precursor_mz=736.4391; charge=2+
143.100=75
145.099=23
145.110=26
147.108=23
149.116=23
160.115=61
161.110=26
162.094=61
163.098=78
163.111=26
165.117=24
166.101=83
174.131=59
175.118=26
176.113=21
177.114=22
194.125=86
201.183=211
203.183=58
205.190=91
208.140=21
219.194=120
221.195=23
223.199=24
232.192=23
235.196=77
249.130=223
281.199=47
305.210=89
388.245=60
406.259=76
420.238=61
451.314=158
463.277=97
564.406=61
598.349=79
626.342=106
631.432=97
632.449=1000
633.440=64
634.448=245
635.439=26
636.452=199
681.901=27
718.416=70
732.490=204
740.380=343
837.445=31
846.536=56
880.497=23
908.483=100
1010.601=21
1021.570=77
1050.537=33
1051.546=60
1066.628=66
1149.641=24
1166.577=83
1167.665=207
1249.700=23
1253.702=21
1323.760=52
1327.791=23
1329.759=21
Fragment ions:
y1 +K[iTRAQ8plex]	451.314
y2 +L	564.406
y3 +A	635.439
y4 +P	732.490
y5 +N	846.536
y7 +GY	1066.628
b1 +[iTRAQ8plex]-T	406.259
b2 +G	463.277
b3 +Y	626.342
b4 +N	740.380
b5 +P	837.445
b6 +A	908.483
b7 +L	1021.570
a3	598.349
whole tag	305.210
Peptide call: [iTRAQ8plex]-TGYNPALK[iTRAQ8plex]
Posterior probability: 99%
Modifications: an iTRAQ 8-plex tag on the N-terminus and an iTRAQ 8-plex tag on K8
Chemical formula: C53[13C]14H110N16[15N]2O18
Precursor error: -1.3 ppm
Intensity explained: 28%
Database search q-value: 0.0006

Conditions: Biological source: Bos taurus. Protein cleavage by trypsin. Instrument = LTQ Orbitrap; fragmentation = HCD.